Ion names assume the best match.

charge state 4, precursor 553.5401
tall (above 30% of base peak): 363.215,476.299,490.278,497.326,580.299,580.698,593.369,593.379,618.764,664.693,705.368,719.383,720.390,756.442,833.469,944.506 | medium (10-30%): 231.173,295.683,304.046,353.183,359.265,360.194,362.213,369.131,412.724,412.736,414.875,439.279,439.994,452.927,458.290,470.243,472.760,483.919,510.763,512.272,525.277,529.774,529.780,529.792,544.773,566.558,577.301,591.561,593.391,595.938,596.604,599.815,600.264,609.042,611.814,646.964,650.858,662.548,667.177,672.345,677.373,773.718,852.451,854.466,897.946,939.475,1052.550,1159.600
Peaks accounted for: y2+ (231.173); y3+ (359.265); y5+ (593.379); y6+ (756.442); y8+ (944.506); y8++ (472.760); y9++ (529.774); y10+ (1159.600); y10++ (580.299); b4+ (490.278); b5+ (577.301); b6+ (705.368); b6++ (353.183); b7+ (852.451); b8+ (939.475); b8++ (470.243); b9+ (1052.550); a6+ (677.373); internal PHK (363.215); internal PHKL (476.299)
Interpretation: GYLRSQFSLTNGMYPHKLV - near certain
Modified residues: none
Chemical formula: C101H155N27O27S
Mass error: +0.3 ppm
Matched intensity: 42%
Cleavages seen: 12 of 18
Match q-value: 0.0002
Taxon: Mus musculus

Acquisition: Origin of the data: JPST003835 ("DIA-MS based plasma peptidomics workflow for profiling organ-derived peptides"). The sample was sourced from Mus musculus. Experimental condition: material: pancreas; extract: endogenous peptide extract. The peptides were measured without protease digestion. Run on timsTOF HT.